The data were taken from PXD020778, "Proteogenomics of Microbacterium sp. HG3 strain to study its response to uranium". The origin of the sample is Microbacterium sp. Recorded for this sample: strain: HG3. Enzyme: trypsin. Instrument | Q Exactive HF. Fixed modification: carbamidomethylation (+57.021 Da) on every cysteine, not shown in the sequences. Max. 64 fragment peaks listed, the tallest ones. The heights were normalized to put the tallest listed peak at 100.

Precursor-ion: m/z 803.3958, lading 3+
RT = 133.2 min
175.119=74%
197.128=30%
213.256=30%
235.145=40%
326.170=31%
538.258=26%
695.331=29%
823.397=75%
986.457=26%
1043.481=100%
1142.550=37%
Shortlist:
* YVGFDIPVEFVVGYGLDYAER: 0.90
Elemental formula: C115H162N24O33
Precursor error: -3.3 ppm
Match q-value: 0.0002
Order taken from the database: Y1-I6, P7-V11, G15-D17, Y18-E20
Peak assignments:
175.119=74% "y1"
197.128=30% "int(PV)"
213.256=30% "unassigned"
235.145=40% "a2"
326.170=31% "int(DIP)"
538.258=26% "y4"
695.331=29% "b6"
823.397=75% "y7"
986.457=26% "y8"
1043.481=100% "y9"
1142.550=37% "y10"